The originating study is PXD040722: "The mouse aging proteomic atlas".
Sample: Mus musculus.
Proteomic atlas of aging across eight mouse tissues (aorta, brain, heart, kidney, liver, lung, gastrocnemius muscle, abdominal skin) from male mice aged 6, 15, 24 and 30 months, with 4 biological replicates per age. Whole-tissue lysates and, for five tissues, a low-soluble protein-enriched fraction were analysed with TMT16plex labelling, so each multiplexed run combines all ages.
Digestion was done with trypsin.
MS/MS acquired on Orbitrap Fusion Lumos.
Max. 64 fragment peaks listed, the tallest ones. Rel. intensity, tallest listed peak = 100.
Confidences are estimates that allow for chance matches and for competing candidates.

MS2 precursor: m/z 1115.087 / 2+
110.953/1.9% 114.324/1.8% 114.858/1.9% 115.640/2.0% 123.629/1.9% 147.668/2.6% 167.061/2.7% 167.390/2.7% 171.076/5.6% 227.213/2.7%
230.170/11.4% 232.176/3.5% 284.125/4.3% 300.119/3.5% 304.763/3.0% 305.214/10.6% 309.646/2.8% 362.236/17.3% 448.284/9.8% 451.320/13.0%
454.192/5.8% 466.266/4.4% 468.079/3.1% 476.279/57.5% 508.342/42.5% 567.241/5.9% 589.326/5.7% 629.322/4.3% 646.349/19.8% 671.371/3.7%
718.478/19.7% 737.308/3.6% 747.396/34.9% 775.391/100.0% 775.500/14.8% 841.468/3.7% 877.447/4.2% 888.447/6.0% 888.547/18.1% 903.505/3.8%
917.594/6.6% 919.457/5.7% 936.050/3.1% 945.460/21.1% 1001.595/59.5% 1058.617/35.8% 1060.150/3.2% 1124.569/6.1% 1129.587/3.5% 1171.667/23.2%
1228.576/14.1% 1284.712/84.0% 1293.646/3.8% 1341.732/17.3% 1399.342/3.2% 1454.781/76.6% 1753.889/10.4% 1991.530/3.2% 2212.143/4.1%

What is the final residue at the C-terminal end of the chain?
K = lysine.

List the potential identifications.
[TMTpro]-GNP[Oxidation]GEP[Oxidation]GP[Oxidation]P[Oxidation]GP[Oxidation]P[Oxidation]GPIGK[TMTpro]
Chance of being right: 90%

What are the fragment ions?
451.320 is y1 +K[TMTpro], 508.342 is y2 +G, 718.478 is y4 +PI, 775.500 is y5 +G, 888.547 is y6 +P[Oxidation], 1001.595 is y7 +P[Oxidation], 1058.617 is y8 +G, 1171.667 is y9 +P[Oxidation], 1284.712 is y10 +P[Oxidation], 1341.732 is y11 +G, 671.371 is y11(2+), 1454.781 is y12 +P[Oxidation], 1753.889 is y15 +P[Oxidation]GE, 877.447 is y15(2+), 362.236 is b1 +[TMTpro]-G, 476.279 is b2 +N, 589.326 is b3 +P[Oxidation], 646.349 is b4 +G, 775.391 is b5 +E, 888.447 is b6 +P[Oxidation], 945.460 is b7 +G, 1228.576 is b10 +P[Oxidation]P[Oxidation]G, 629.322 is b4-17, 448.284 is a2, 747.396 is a5, 171.076 is internal-P[Oxidation]G, 284.125 is internal-P[Oxidation]GP[Oxidation], 300.119 is internal-P[Oxidation]GE, 454.192 is internal-P[Oxidation]GP[Oxidation]P[Oxidation]G, 567.241 is internal-P[Oxidation]GP[Oxidation]P[Oxidation]GP[Oxidation], 305.214 is intact tag